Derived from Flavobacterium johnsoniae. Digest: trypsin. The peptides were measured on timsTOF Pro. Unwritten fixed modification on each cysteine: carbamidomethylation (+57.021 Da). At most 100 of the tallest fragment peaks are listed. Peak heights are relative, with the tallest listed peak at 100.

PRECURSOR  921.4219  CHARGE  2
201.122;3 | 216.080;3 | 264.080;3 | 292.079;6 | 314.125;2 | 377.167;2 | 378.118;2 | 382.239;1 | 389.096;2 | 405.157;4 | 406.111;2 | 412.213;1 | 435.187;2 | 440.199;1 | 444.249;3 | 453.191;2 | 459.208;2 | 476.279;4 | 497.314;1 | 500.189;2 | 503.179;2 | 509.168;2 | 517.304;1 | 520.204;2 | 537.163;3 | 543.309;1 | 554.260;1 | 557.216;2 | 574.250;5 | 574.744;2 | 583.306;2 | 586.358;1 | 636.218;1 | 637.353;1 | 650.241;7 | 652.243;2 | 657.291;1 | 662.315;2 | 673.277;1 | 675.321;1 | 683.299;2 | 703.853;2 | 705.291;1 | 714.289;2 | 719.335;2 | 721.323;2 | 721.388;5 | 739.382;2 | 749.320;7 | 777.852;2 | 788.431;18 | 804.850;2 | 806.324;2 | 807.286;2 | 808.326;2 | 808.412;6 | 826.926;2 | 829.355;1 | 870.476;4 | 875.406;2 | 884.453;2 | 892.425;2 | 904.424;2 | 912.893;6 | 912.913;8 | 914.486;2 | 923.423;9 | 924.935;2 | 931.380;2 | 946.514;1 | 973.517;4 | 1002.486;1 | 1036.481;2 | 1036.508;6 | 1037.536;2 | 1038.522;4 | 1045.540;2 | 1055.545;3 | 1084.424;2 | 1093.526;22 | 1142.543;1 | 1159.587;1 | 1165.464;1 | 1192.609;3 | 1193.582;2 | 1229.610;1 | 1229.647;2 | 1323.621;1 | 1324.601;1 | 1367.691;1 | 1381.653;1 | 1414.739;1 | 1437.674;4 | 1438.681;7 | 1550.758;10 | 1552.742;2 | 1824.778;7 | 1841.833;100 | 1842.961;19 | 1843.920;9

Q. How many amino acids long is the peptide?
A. 18 residues.

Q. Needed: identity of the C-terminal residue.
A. Arginine, symbol R.

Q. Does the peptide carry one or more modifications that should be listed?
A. No, none.

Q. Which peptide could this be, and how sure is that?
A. CMIGGMVGNNSSGTTSIR, secure, 99%

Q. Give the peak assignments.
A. a2 = 264.080, b2 = 292.079, a3 = 377.167, b3 = 405.157, y4 = 476.279, b6 = 650.241, y13(2+) = 662.315, y15(2+) = 719.335, y7 = 721.388, b7 = 749.320, b8 = 806.324, y8 = 808.412, parent-17(2+) = 912.913, y10 = 1036.508, y11 = 1093.526, y12 = 1192.609, y13 = 1323.621, y15 = 1437.674, y15 M+1 = 1438.681, y16 = 1550.758, parent = 1841.833

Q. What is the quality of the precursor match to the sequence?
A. We calculate m/z 921.4188, so the error is +3.4 ppm.

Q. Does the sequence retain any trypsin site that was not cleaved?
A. None.